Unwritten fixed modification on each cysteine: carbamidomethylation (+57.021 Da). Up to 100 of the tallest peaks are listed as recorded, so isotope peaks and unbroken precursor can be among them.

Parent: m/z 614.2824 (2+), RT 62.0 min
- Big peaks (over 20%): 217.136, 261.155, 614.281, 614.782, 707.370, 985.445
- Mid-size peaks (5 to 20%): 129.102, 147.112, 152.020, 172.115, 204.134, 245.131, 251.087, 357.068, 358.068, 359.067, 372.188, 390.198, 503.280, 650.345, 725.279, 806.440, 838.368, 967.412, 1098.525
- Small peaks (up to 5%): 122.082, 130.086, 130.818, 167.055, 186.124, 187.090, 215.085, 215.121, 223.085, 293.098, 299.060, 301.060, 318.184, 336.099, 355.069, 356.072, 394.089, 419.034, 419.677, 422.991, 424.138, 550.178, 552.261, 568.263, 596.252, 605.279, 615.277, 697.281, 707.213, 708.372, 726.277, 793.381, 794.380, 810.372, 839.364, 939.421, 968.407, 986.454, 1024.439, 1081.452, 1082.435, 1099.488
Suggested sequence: unassigned

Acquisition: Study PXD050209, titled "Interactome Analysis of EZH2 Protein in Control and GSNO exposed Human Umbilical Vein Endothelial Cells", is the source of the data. The sample was taken from Homo sapiens. Sample details: strain: HUVEC; material: endothelial cell lysate; extract: EZH2 immunoprecipitate; treatment: GSNO; dose: 100 µM. Proteolysis: trypsin. The spectra come from Orbitrap Exploris 240, and fragmentation was by HCD.